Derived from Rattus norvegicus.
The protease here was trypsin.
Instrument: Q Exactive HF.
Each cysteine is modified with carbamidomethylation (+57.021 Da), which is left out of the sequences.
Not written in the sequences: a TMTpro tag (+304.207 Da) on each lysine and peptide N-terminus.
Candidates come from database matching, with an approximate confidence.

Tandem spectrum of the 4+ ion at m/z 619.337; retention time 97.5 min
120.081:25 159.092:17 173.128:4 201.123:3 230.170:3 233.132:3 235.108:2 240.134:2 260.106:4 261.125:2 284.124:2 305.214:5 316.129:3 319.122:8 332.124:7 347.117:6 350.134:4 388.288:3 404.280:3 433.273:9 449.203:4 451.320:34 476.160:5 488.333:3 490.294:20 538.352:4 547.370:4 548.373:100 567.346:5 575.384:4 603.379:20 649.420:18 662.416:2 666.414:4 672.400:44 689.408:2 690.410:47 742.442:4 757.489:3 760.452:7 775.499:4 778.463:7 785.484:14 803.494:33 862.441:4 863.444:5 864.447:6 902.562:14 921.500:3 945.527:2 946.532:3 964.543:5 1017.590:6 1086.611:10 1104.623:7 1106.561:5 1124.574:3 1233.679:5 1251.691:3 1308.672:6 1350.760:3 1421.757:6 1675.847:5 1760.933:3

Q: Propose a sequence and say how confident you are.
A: QGLSLVDSFVCWETPK, 0.99

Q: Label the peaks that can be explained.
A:
- 120.08: imm F
- 159.09: imm W
- 173.13: internal LS-CO
- 201.12: internal LS
- 235.11: internal SF
- 260.11: internal VC
- 305.21: cleaved tag
- 316.13: internal WE
- 319.12: internal CW-CO
- 332.12: internal DSF-H2O
- 347.12: internal CW
- 350.13: internal DSF
- 433.27: b1
- 449.20: internal VDSF
- 451.32: y1
- 476.16: internal CWE
- 490.29: b2
- 548.37: y2
- 575.38: a3
- 603.38: b3
- 649.42: y3
- 662.42: a4
- 672.40: b4-H2O
- 690.41: b4
- 760.45: y4-H2O
- 775.50: a5
- 778.46: y4
- 785.48: b5-H2O
- 803.49: b5
- 902.56: b6
- 946.53: y5-H2O
- 964.54: y5
- 1017.59: b7
- 1086.61: b8-H2O
- 1104.62: b8
- 1106.56: y6-H2O
- 1124.57: y6
- 1233.68: b9-H2O
- 1251.69: b9
- 1350.76: b10

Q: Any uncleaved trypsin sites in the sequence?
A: No missed sites.

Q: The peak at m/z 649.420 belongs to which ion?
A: m/z 649.420 is labelled y3, which refers to the last 3 residues (TPK), charge 1+.

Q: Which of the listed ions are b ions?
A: b1, b2, b3, b4, b5, b6, b7, b8, b9 and b10.

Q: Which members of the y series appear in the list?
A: y1, y2, y3, y4, y5 and y6.